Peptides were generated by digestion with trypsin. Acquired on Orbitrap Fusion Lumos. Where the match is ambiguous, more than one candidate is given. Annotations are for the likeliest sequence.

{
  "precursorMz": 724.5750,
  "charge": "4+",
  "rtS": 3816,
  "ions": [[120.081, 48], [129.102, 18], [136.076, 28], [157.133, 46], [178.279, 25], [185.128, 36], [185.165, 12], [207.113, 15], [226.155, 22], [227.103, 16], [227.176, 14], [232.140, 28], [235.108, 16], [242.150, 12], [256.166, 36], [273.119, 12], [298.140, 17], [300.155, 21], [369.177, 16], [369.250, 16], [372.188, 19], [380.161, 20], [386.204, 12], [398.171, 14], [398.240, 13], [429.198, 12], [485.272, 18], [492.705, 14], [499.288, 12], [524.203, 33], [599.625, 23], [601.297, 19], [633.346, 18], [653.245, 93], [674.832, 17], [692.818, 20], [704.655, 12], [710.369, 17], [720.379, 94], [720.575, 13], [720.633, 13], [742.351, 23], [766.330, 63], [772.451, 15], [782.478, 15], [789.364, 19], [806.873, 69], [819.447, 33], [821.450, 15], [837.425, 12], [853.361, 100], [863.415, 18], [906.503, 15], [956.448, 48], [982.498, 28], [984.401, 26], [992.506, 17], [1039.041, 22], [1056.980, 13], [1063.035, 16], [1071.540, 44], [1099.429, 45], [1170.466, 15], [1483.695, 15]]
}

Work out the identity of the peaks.
120.081,imm. F
129.102,y1-H2O
136.076,imm. Y
157.133,internal LA-CO
185.128,internal LA
207.113,a2
235.108,b2
300.155,internal LAD
380.161,b3-H2O
398.171,b3
429.198,internal ELAD
492.705,y8(2+)
524.203,y4
653.245,y5
692.818,b12(2+)
742.351,b13(2+)
766.330,y6
789.364,y7-CH4SO
806.873,b14(2+)
853.361,y7
863.415,b15(2+)
956.448,b17(2+)
984.401,y8
1099.429,y9
1170.466,y10
1483.695,b13

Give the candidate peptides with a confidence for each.
FSYIEETAKEEGVELADMSLEDM(ox)DK (0.99)

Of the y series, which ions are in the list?
y4, y5, y6, y7, y8, y9 and y10.